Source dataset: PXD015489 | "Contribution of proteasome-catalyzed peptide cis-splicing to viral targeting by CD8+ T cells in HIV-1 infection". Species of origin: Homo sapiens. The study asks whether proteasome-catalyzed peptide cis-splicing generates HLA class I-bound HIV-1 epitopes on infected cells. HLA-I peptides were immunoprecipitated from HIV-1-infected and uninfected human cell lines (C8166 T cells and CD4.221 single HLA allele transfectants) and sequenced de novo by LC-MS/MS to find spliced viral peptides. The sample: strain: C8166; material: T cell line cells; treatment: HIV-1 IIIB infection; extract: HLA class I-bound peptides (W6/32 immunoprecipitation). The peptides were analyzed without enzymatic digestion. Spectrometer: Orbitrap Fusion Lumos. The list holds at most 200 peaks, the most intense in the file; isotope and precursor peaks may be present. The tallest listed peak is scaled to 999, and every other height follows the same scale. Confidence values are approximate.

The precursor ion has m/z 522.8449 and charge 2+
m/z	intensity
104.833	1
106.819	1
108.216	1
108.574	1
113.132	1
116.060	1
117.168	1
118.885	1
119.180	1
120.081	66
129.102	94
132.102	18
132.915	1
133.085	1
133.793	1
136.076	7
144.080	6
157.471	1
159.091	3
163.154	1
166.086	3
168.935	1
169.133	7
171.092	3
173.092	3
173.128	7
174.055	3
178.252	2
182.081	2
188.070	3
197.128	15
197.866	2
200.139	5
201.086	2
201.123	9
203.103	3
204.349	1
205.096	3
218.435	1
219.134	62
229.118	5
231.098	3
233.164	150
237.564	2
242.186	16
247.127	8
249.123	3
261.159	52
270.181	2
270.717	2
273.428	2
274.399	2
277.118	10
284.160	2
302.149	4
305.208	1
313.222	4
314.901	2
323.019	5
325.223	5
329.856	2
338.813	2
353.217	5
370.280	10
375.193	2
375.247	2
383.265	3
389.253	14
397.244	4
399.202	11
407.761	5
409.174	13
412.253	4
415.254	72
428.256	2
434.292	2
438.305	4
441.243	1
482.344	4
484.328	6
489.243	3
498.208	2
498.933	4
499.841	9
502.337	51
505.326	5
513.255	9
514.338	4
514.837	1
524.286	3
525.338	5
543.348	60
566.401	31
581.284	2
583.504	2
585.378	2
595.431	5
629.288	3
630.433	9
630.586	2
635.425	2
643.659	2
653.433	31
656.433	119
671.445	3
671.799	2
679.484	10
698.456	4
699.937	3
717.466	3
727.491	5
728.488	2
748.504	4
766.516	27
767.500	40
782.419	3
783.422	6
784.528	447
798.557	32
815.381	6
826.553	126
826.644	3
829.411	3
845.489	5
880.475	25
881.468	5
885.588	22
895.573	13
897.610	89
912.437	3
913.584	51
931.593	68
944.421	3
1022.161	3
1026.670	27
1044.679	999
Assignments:
ion	m/z
y1 +L	132.102
y2 +S	219.134
y4 +PV	415.254
y5 +K	543.348
y6 +I	656.433
y7 +K	784.528
y8 +L	897.610
b2 +FL	261.159
b3 +K	389.253
b4 +I	502.337
b5 +K	630.433
b6 +P	727.491
b7 +V	826.553
b8 +S	913.584
y2-H2O	201.123
y4-H2O	397.244
y5-H2O	525.338
y7-H2O	766.516
y7-NH3	767.500
b4-H2O	484.328
b8-H2O	895.573
a2	233.164
a7	798.557
a8	885.588
precursor	1044.679
internal PV-CO	169.133
internal PV	197.128
internal LK	242.186
internal PVS	284.160
internal KPV	325.223
internal KIK	370.280
internal KPVS	412.253
internal IKPV	438.305
imm. F	120.081
b6 13C	728.488
Interpretation: FLKIKPVSL - 0.99
Modifications: none; Matched intensity: 82%; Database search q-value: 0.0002; Stretches of unproven order: none